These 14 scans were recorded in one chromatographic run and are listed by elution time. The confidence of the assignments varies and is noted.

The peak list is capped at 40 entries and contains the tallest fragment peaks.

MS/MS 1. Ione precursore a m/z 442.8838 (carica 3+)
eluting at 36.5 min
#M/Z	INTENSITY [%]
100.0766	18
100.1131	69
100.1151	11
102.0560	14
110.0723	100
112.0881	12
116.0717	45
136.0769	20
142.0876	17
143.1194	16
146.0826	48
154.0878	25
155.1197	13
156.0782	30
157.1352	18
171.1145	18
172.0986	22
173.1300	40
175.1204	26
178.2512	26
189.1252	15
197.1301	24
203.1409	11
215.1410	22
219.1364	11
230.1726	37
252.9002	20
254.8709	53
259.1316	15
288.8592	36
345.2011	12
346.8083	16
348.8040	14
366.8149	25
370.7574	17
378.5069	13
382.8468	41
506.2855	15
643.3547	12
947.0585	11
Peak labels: no ion series assigned
Best match: unassigned

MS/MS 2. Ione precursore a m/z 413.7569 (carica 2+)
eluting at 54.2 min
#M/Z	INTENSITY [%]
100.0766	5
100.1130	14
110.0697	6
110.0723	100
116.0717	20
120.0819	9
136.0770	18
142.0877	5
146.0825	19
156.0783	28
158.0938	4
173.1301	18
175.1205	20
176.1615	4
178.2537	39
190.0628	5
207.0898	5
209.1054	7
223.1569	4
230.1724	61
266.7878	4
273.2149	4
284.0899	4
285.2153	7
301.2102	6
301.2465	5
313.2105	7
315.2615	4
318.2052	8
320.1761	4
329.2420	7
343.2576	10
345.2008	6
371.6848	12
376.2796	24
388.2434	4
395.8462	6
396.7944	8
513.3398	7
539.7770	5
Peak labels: no ion series assigned
Best match: no confident match

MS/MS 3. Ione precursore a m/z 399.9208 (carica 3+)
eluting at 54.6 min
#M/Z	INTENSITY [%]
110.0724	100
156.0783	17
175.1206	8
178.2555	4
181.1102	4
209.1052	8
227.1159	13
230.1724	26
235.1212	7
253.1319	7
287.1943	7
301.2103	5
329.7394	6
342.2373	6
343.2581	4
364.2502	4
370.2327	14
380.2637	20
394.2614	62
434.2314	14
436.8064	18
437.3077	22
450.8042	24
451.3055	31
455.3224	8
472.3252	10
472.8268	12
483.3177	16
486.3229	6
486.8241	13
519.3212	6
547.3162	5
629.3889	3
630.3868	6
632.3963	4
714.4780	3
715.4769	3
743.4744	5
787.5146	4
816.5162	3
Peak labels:
y2 +HA	227.1159
b1 +(+229.16)-A	301.2103
b2^2 +K(+229.16)	329.7394
b3 +E	787.5146
b3^2	394.2614
b4^2 +L	450.8042
b5^2 +A	486.3229
y2-H2O	209.1052
Imm-H	110.0724
tag ion	230.1724
Best match: (+229.16)-AK(+229.16)ELAHA, 55%

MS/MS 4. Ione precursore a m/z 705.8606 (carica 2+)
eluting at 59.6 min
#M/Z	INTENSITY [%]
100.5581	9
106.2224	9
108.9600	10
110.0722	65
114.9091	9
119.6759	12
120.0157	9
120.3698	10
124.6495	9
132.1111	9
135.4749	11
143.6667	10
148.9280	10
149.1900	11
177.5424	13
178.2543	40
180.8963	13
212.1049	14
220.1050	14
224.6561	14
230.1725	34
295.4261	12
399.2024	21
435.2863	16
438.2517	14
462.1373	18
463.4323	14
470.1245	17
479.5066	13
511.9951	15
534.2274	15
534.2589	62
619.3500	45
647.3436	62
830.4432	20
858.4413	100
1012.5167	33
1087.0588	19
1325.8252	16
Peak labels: no ion series assigned
Best match: no confident match

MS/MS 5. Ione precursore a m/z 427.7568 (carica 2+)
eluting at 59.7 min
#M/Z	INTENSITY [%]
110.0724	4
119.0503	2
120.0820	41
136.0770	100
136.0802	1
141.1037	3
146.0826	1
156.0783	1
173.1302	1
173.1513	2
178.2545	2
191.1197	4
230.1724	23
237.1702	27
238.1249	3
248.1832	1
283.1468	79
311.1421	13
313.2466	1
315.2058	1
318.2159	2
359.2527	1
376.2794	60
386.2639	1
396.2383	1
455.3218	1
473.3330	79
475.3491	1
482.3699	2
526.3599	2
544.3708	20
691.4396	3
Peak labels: no ion series assigned
Best match: none found

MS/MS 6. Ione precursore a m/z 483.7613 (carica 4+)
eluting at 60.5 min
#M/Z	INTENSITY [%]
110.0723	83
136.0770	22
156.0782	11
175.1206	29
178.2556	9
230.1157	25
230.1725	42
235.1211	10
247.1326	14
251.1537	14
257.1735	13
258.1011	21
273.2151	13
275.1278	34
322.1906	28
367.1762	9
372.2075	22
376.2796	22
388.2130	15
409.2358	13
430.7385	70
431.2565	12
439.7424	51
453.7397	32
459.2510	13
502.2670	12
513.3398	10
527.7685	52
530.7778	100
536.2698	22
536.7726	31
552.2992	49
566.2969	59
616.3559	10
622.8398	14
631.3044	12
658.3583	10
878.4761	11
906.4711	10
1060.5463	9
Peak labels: no ion series assigned
Best match: unknown

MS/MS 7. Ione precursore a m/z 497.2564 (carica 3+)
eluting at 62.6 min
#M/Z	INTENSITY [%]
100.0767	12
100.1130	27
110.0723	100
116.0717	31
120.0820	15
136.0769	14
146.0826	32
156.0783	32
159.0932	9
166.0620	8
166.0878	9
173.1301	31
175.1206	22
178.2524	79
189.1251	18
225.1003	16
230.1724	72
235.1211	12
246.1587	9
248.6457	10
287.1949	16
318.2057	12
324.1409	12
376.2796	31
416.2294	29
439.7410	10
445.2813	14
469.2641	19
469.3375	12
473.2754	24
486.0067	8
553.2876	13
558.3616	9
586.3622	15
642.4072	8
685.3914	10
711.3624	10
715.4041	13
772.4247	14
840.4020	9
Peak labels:
y1 +R	175.1206
y2 +A	246.1587
b1 +(+229.16)-G	287.1949
b2 +W	473.2754
b3 +L	586.3622
b4 +E	715.4041
b5 +G	772.4247
y4-CH4SO	416.2294
y5-CH4SO	553.2876
y7-CH4SO	711.3624
y8-CH4SO	840.4020
a2	445.2813
a3	558.3616
Imm-H	110.0723
Imm-W	159.0932
tag ion	230.1724
Best match: (+229.16)-GWLEGTHSM(+15.99)AR, 75%

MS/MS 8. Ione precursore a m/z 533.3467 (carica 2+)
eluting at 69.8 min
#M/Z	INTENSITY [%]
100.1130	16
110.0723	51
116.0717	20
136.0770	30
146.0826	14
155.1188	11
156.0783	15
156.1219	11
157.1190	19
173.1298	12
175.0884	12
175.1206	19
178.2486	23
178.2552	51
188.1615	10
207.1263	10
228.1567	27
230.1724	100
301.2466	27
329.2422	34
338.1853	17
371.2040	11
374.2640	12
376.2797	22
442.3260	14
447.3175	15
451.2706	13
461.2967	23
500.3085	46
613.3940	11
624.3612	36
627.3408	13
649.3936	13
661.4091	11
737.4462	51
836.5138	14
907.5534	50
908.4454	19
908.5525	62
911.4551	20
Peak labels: no ion series assigned
Best match: not identified

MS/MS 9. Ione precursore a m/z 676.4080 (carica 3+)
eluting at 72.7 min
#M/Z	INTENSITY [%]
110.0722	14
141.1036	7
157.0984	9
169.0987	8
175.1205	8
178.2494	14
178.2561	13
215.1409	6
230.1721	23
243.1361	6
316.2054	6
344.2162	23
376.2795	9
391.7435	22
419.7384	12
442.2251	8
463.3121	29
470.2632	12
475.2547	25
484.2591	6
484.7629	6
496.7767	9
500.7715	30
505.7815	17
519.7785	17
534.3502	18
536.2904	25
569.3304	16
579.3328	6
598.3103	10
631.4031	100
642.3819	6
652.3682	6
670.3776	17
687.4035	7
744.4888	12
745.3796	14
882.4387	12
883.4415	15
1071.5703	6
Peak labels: no ion series assigned
Best match: no peptide assigned

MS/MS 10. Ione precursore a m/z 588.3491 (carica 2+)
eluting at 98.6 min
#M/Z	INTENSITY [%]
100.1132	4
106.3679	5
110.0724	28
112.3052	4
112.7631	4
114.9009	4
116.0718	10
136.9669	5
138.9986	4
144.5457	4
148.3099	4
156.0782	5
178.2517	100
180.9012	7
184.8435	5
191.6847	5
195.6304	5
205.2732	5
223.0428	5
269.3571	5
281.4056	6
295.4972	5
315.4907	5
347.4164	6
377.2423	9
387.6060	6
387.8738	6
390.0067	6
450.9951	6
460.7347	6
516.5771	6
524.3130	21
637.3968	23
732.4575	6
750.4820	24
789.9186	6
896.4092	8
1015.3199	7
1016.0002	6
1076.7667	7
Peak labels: no ion series assigned
Best match: no confident match

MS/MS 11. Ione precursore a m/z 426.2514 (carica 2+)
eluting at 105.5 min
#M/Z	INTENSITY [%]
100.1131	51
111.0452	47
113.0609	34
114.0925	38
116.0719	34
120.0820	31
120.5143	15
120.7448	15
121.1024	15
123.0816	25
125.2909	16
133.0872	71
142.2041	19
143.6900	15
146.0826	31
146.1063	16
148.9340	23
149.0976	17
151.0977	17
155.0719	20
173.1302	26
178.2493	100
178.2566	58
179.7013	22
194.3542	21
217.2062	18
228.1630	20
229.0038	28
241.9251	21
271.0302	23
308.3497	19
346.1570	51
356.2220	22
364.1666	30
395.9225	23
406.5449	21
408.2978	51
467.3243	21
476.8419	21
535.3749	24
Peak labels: no ion series assigned
Best match: no confident match

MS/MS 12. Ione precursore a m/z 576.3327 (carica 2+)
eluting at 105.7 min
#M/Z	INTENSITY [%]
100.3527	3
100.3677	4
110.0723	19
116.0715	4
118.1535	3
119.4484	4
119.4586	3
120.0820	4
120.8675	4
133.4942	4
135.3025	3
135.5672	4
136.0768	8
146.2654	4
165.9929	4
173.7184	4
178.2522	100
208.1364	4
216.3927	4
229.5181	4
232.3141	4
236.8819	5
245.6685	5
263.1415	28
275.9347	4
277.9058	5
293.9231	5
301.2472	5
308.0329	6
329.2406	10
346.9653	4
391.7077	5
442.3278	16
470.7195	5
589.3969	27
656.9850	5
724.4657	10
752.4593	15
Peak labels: no ion series assigned
Best match: not identified

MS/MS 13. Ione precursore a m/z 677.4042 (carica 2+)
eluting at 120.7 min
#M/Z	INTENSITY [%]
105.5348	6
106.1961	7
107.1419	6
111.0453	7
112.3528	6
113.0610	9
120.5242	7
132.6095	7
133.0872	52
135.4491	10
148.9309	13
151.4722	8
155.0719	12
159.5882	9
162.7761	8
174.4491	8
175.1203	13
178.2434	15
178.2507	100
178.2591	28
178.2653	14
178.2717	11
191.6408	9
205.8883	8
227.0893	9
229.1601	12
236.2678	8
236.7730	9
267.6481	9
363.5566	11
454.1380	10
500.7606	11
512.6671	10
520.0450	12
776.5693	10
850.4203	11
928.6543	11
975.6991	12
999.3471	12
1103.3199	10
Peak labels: no ion series assigned
Best match: no reliable match

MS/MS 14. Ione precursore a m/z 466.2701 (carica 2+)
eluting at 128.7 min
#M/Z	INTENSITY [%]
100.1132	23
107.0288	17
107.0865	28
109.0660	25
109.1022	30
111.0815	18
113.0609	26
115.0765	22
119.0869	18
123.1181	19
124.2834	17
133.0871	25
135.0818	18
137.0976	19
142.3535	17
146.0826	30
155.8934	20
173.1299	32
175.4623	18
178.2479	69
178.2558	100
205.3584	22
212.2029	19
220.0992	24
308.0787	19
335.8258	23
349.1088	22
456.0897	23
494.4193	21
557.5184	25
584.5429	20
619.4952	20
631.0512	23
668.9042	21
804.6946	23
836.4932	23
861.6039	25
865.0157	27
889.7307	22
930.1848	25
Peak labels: no ion series assigned
Best match: no reliable match

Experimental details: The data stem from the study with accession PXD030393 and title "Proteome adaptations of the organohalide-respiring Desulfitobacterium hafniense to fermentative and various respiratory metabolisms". Sample origin: Desulfitobacterium hafniense DCB-2. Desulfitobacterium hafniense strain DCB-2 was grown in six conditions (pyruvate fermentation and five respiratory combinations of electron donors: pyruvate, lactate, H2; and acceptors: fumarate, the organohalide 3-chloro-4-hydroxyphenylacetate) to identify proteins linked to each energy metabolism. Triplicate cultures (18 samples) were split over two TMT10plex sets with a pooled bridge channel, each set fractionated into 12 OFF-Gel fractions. Recorded for this sample: strain: DCB-2; material: cells; extract: OFF-Gel peptide fraction; fraction: 10. Protein cleavage by trypsin. Fragmentation: HCD; instrument: Orbitrap Fusion Lumos.